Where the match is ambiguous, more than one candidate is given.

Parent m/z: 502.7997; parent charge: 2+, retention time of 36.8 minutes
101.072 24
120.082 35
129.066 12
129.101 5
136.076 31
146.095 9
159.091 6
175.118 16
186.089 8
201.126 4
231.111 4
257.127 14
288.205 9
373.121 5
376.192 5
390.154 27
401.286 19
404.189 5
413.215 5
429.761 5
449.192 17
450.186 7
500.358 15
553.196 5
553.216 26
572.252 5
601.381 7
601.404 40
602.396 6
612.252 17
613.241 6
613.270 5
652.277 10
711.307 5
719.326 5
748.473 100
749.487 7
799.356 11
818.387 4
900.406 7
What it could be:
* AGQFTVLIR, probability 0.99
Modifications: none | Error: +3.4 ppm | Share of listed intensity explained: 55% | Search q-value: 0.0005
Identified fragments: y6 = 748.47; y5 = 601.40; F immonium = 120.08; a2 = 101.07; y3 = 401.29; y1 = 175.12; y4 = 500.36; b3 = 257.13; b2 = 129.07; y2 = 288.21; int. GQ = 186.09; y7-18(2+) = 429.76; b4 = 404.19; int. TV = 201.13

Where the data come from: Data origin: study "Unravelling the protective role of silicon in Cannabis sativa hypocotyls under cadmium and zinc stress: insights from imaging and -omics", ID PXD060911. organism=Cannabis sativa. Experimental condition: material: hypocotyl; treatment: cadmium + silicon. For digestion, trypsin was used. The instrument in this experiment was TripleTOF 6600; ions were fragmented by CID.